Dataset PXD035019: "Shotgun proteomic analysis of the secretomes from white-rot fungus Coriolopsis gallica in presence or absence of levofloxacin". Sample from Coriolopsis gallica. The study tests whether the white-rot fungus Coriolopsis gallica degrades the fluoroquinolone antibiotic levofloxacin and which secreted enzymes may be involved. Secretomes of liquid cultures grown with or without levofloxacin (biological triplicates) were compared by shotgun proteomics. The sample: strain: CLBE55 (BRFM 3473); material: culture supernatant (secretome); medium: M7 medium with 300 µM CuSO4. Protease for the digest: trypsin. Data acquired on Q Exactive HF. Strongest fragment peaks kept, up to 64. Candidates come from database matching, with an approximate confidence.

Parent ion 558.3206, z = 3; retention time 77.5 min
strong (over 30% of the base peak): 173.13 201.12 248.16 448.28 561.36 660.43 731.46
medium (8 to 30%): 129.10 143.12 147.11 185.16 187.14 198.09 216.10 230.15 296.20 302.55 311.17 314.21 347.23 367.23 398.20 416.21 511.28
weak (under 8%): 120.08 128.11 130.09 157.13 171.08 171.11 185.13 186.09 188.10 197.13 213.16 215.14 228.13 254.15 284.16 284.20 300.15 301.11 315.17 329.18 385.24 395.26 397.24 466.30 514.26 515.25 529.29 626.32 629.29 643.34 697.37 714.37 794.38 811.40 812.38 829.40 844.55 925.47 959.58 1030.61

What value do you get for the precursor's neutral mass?
That works out to 1671.940 Da: (m/z − 1.00728) × 3.

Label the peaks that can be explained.
129.10 = y1-18, 130.09 = y1-17, 143.12 = internal-AV-28, 147.11 = y1, 157.13 = internal-LA-28, 171.11 = internal-AV, 173.13 = a2, 185.13 = internal-LA, 185.16 = internal-VI-28, 186.09 = internal-NA, 187.14 = internal-TL-28, 188.10 = internal-NT-28, 197.13 = internal-TL-18, 198.09 = internal-NT-18, 201.12 = b2, 213.16 = internal-VI, 215.14 = internal-TL, 216.10 = internal-NT, 228.13 = internal-IN, 230.15 = y2-18, 248.16 = y2, 284.20 = internal-LAV, 296.20 = internal-VIT-18, 300.15 = internal-ADL, 301.11 = internal-NAD, 311.17 = internal-INT-18, 314.21 = internal-VIT, 315.17 = b3, 329.18 = internal-INT, 347.23 = y3, 385.24 = internal-AVIT, 398.20 = b4-18, 416.21 = b4, 448.28 = y4, 511.28 = b5-18, 529.29 = b5, 561.36 = y5, 643.34 = b6, 660.43 = y6, 714.37 = b7, 731.46 = y7, 812.38 = b8-17, 829.40 = b8, 844.55 = y8, 959.58 = y9, 1030.61 = y10

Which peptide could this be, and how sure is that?
1. SINTLNADLAVITVTK [99%]

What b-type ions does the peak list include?
b2, b3, b4, b5, b6, b7 and b8.

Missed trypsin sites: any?
No, none.

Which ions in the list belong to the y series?
y1, y2, y3, y4, y5, y6, y7, y8, y9 and y10.

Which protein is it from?
laccase (lac1, Q1W6B1), residues 197 to 212; number of other genes with the same peptide: 1.